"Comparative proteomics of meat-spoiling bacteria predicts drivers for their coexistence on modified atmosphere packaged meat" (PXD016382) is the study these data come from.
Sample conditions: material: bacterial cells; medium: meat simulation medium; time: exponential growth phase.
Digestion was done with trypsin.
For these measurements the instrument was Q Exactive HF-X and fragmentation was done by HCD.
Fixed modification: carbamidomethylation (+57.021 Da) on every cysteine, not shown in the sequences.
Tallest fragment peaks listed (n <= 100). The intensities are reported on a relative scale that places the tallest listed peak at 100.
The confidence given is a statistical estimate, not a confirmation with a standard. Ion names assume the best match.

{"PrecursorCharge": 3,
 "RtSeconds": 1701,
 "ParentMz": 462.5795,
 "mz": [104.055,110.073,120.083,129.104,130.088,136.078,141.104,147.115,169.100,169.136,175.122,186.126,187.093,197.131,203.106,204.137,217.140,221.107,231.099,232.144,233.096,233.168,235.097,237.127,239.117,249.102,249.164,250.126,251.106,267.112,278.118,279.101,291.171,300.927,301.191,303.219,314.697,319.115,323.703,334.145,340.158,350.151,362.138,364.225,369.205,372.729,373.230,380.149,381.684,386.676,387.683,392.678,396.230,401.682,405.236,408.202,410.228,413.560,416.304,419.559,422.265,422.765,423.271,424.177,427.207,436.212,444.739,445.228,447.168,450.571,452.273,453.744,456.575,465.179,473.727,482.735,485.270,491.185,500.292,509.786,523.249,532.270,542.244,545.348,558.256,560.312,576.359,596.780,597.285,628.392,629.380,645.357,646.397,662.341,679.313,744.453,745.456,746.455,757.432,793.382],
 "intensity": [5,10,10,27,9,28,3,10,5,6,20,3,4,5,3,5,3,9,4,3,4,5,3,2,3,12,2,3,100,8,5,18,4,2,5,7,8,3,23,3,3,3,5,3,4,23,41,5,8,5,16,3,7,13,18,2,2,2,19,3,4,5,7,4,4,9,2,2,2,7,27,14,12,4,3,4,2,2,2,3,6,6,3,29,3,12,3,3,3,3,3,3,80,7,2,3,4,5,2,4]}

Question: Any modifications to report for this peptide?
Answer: Modifications to report: none.

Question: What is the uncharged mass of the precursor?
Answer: Mass (neutral) 1384.717 Da, computed as (m/z − 1.00728) × 3.

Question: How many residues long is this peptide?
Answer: Length: 12 residues.

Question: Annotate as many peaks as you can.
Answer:
* 147.115 = y1
* 204.137 = y2
* 291.171 = y3
* 452.273 = y8²⁺
* 509.786 = y9²⁺
* 560.312 = y10²⁺
* 267.112 = b2
* 129.104 = y1-H2O
* 130.088 = y1-NH3
* 186.126 = y2-H2O
* 249.102 = b2-H2O
* 350.151 = b3-H2O
* 465.179 = b4-H2O
* 233.096 = b4-H2O²⁺
* 482.735 = b8-H2O²⁺
* 239.117 = a2
* 456.575 = precursor-H2O³⁺
* 110.073 = H immonium

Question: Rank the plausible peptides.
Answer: EHTDTRLEISGK (prob. 99%)
Probably mixed in: GGYLYHGR (2+), giving y1 175.122, y2 232.144, b3 278.118, y3 369.205, y4 532.270, y5 645.357